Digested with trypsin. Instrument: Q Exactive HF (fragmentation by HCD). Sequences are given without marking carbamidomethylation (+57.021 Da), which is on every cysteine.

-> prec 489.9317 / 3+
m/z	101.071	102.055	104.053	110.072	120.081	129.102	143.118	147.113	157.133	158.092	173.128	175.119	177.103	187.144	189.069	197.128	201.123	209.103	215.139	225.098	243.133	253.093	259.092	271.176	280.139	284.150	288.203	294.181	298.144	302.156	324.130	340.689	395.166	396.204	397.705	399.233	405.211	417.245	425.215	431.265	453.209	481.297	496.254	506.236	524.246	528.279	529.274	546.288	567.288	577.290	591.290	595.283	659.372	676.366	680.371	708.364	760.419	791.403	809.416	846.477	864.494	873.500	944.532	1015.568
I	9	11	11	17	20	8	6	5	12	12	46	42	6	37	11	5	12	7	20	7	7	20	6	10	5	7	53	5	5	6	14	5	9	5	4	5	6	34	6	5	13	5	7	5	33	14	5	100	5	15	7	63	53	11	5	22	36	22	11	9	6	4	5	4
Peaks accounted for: 175.119 y_1; 288.203 y_2; 417.245 y_3; 546.288 y_4; 659.372 y_5; 760.419 y_6; 873.500 y_7; 944.532 y_8; 1015.568 y_9; 201.123 b_2; 453.209 b_4; 524.246 b_5; 595.283 b_6; 298.144 b_6 2+; 708.364 b_7; 809.416 b_8; 405.211 b_8 2+; 158.092 y_1-NH3; 271.176 y_2-NH3; 399.233 y_3-H2O; 528.279 y_4-H2O; 506.236 b_5-H2O; 791.403 b_8-H2O; 396.204 b_8-H2O 2+; 173.128 a_2; 425.215 a_4; 496.254 a_5; 567.288 a_6; 680.371 a_7; 187.144 IT-CO internal; 197.128 IT-H2O internal; 209.103 HA internal; 215.139 IT internal; 225.098 DH-CO internal; 243.133 LE internal; 253.093 DH internal; 259.092 EE internal; 280.139 HAA internal; 324.130 DHA internal; 395.166 DHAA internal; 102.055 E immonium; 110.072 H immonium
Top hit: TVDHAAITLEELR, firm, 99%
Mods: none
Theoretical neutral mass: 1466.7729 Da
Mass error: +0.2 ppm
Neutral mass: 1466.773 Da
Order not shown by the fragments: T1-V2, D3-H4